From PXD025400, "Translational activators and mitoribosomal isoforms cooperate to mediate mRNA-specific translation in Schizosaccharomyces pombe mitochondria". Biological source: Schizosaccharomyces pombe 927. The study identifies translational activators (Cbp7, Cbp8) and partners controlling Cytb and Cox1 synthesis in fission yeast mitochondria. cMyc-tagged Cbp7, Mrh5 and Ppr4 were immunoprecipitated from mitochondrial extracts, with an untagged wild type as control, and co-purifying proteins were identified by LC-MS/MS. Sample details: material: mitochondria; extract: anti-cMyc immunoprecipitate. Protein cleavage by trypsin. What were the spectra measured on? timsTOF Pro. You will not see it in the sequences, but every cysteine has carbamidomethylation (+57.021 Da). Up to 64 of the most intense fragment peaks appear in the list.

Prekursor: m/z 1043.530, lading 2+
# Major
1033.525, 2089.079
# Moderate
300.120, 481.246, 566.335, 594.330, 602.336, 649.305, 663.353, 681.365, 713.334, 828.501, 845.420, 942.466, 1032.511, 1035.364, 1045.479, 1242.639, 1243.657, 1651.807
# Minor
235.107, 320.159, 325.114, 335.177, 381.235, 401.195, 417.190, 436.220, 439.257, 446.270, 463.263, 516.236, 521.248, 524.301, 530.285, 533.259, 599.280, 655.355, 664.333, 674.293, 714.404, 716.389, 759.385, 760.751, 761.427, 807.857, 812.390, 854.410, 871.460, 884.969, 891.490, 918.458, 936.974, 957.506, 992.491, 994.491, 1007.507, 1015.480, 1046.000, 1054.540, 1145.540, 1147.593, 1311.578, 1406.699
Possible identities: {"YGIFLSYPIPGTNPAQYGK": "high"}
Elemental formula: C100H144N22O27; Theoretical neutral mass: 2085.0571 Da; Share of listed intensity explained: 25%; Protein: Sphingosine N-acyltransferase lac1 (lac1, O59735); Protein's organism: Schizosaccharomyces pombe; Order not shown by the fragments: Y1-F4, P8-I9, P10-N13, P14-K19
Fragment matches: {"663.353": "y6", "1032.511": "y10", "1242.639": "y12", "481.246": "b4", "594.330": "b5", "681.365": "b6", "1054.540": "b9", "1015.480": "y10-NH3", "1406.699": "b13-NH3", "566.335": "a5"}